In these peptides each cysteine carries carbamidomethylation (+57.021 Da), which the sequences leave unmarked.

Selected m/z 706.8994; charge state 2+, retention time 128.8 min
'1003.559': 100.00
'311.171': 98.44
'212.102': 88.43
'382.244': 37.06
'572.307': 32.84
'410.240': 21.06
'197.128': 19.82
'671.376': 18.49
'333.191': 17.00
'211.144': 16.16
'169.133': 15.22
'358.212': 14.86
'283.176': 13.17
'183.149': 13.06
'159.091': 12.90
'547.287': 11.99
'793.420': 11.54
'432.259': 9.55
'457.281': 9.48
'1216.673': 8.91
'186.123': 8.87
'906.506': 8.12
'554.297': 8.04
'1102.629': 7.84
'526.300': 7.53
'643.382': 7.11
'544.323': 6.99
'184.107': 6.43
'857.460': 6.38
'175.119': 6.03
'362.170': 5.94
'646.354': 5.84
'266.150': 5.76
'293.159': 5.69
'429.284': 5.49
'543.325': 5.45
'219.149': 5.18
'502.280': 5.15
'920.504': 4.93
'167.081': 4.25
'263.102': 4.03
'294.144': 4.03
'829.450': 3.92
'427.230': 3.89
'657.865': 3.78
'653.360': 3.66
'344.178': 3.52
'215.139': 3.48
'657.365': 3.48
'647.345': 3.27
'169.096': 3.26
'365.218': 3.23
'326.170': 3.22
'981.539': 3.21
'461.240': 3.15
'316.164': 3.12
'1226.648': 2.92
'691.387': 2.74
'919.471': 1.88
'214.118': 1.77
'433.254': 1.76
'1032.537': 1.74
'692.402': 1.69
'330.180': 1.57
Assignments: y2 (333.191); y3 (432.259); y4 (547.287); y5 (646.354); y6 (793.420); y7 (906.506); y8 (1003.559); y8^2+ (502.280); y9 (1102.629); y10 (1216.673); y11^2+ (657.365); b2 (197.128); b3 (311.171); b4 (410.240); b9 (981.539); y2-17 (316.164); b3-18 (293.159); b3-17 (294.144); a2 (169.133); a3 (283.176); a4 (382.244); PL-28 internal (183.149); PN-28 internal (184.107); NV-28 internal (186.123); PL internal (211.144); PN internal (212.102); NV internal (214.118); PLF internal (358.212); FVD internal (362.170); VPLF internal (457.281); FVDV internal (461.240); PLFVD internal (572.307); PLFVDV internal (671.376); imm. W (159.091); y11^2+ isotope (657.865)
Ranked matches:
* VPNVPLFVDVWK - 0.99
Modifications: none
Calculated mass: 1411.7864 Da
Mass error: -1.5 ppm
Cleavages seen: 10 of 11
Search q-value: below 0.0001
Protein: TRAP dicarboxylate transporter, DctP subunit, putative (SPO1721, Q5LSP4)
Position in protein: 187-198
Protein's organism: Ruegeria pomeroyi
Measured neutral mass: 1411.784 Da
Order not fixed by the main ion series: W11-K12

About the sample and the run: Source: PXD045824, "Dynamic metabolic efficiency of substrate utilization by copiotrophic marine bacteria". Species listed for the study: Alteromonas macleodii and Ruegeria pomeroyi DSS-3. Conditions of this sample: strain: DSS-3; material: cells; medium: acetate. The digesting enzyme was trypsin. Instrument = Orbitrap Fusion.